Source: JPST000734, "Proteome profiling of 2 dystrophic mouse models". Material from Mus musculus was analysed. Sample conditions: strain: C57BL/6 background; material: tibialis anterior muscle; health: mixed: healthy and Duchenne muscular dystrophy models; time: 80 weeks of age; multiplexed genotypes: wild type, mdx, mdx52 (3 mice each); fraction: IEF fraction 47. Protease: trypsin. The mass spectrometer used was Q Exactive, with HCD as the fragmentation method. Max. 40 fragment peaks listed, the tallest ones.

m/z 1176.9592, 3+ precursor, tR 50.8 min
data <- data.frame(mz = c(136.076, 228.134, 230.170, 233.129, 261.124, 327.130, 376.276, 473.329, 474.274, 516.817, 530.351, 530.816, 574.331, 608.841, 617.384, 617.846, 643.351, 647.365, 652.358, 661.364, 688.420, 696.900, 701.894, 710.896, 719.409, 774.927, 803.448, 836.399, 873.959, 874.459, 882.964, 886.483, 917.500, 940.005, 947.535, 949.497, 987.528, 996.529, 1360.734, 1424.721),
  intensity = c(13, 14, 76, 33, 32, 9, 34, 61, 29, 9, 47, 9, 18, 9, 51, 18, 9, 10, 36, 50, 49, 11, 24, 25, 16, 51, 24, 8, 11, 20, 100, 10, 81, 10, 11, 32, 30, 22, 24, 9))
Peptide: [+229.1629]-AK[+229.1629]C[+57.0215]ELSSSVQTDINLPYLTM[+15.9949]DASGPK[+229.1629]
Certainty: 99%
Modifications: a TMT 6/10/11-plex tag on the N-terminus, a TMT 6/10/11-plex tag on K2, carbamidomethylation on C3, oxidation on M20 and a TMT 6/10/11-plex tag on K26
Calculated monoisotopic mass: 3527.8460 Da
Bonds covered: 16 of 25
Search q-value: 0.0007
From protein: Stress-70 protein, mitochondrial (Hspa9, P38647)
Measured neutral mass: 3527.856 Da
Residues the ladder does not order: A1-E4, T11-D12, I13-N14, P16-M20
Fragment assignments:
376.276  y1
473.329  y2
530.351  y3
617.384  y4
688.420  y5
803.448  y6
1424.721  y11
947.535  b4
474.274  b4++
530.816  b5++
574.331  b6++
617.846  b7++
661.364  b8++
710.896  b9++
774.927  b10++
882.964  b12++
996.529  b14++
886.483  y7-CH4SO
1360.734  y11-CH4SO
608.841  b7-H2O++
652.358  b8-H2O++
701.894  b9-H2O++
873.959  b12-H2O++
874.459  b12-NH3++
987.528  b14-H2O++
228.134  int. VQ
233.129  int. PY-CO
261.124  int. PY
136.076  imm Y
230.170  whole tag